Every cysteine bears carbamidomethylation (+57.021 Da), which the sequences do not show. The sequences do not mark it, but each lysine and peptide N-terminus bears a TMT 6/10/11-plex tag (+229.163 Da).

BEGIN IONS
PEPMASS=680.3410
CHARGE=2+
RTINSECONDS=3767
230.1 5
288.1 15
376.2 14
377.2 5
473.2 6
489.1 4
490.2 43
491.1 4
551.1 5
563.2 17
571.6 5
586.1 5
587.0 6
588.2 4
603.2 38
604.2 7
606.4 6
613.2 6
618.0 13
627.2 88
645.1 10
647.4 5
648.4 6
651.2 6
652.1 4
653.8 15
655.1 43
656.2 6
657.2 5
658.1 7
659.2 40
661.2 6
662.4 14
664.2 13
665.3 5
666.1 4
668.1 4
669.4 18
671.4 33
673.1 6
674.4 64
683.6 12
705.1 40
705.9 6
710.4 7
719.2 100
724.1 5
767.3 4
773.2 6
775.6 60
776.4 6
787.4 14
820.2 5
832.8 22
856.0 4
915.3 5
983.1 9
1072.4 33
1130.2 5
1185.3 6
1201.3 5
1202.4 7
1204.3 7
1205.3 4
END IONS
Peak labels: y2 +LR = 288.1, y5 +NSE = 618.0, y6 +S = 705.1, y7 +D = 820.2, y8 +Y = 983.1, b3 +FYD = 655.1, b5 +SN = 856.0, b7 +SE = 1072.4, b8 +L = 1185.3, b4-H2O = 724.1, a3 = 627.2, a6 = 915.3, prec-H2O 2+ = 671.4, b3 isotope = 656.2, y6 isotope = 705.9
Peptide call: FYDSNSELR, 99%
Elemental formula: C57[13C]4H91N14[15N]O20
Error: +0.4 ppm
Bond coverage: 7 of 8
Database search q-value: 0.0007
From protein: CDKN1A interacting zinc finger protein 1 (Ciz1, Q8VEH2)
Residues: 755-763
Neutral mass: 1358.667 Da
Order not shown by the fragments: S6-E7

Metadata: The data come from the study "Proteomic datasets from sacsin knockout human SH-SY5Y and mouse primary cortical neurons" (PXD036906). The biological source of the sample is Mus musculus. The peptides result from digestion with trypsin. Fragmentation method: CID. Fragment tolerance: 0.5 m/z.